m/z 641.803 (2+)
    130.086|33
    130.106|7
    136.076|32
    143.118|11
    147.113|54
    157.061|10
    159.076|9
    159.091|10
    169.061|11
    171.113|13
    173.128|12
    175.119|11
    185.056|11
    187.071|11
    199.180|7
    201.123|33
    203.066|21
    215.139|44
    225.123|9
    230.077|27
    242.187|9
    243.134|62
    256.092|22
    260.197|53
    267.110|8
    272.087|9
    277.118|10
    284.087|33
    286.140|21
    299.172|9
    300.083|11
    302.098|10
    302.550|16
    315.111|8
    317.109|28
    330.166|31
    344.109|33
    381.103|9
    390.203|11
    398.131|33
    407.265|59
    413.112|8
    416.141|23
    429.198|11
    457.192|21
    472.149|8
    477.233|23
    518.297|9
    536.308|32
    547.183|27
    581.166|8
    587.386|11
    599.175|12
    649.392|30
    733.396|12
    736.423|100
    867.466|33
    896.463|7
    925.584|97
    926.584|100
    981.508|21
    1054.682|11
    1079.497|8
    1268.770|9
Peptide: [Acetyl]-GSDNMSLEFLK
Posterior probability: 99%
Alternatives: none
Elemental formula: C55H87N13O20S
Calculated mass: 1281.5911 Da
Bonds covered: 9 of 10
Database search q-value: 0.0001
Protein: aldehyde dehydrogenase (NAD(+)) (KK1_034839, A0A151RMA7)
Protein's organism: Cajanus cajan
Observed mass: 1281.591 Da
Stretches of unproven order: G1-S2
Peak assignments: 130.09 (y1-NH3), 147.11 (y1), 159.08 (a2), 169.06 (b2-H2O), 187.07 (b2), 242.19 (y2-H2O), 260.20 (y2), 284.09 (b3-H2O), 302.10 (b3), 317.11 (internal SDN), 330.17 (internal SLE), 390.20 (internal LEF), 398.13 (b4-H2O), 407.27 (y3), 416.14 (b4), 477.23 (internal SLEF), 518.30 (y4-H2O), 536.31 (y4), 547.18 (b5), 649.39 (y5), 736.42 (y6), 867.47 (y7), 981.51 (y8)

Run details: Sample species: Cajanus cajan. Conditions of this sample: material: leaf. The protein sample was treated with trypsin for digestion. Acquisition instrument: Q Exactive HF.